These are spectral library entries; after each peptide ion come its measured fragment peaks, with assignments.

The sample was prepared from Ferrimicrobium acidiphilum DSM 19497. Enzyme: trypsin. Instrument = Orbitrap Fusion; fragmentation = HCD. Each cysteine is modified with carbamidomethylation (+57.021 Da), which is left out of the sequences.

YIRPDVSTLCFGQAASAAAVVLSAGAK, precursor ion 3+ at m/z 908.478
173.38 [506]
203.13 [86]
204.82 [84]
232.89 [100]
263.10 [79]
333.15 [116] <internal FGQ>
433.25 [173] <b(3)>
530.26 [98]
546.33 [160] <y(6)>
603.81 [147]
645.40 [197] <y(7)>
677.34 [116]
705.34 [120] <b(12)(2+)>
713.87 [137]
715.44 [156]
744.45 [351]
745.46 [165]
769.38 [198] <b(13)(2+)>
796.40 [128]
804.90 [652] <b(14)(2+)>
808.43 [111]
815.50 [411] <y(9)>
840.42 [179] <b(15)(2+)>
884.47 [165]
886.54 [808] <y(10)>
891.74 [134]
932.48 [168] <b(8)>
951.49 [138]
957.57 [491] <y(11)>
981.48 [116] <b(19)-H2O(2+)>
1013.98 [175]
1030.03 [195]
1044.61 [1000] <y(12)>
1045.59 [815]
1046.58 [205]
1105.50 [121]
1115.64 [829] <y(13)>
1153.52 [208]
1186.68 [378] <y(14)>
1205.60 [448] <b(10)>
1352.67 [195] <b(11)>
1353.67 [226] <b(11)+i>
1371.76 [193] <y(16)>
1372.73 [128]
1409.69 [268] <b(12)>
Reliability: 0.99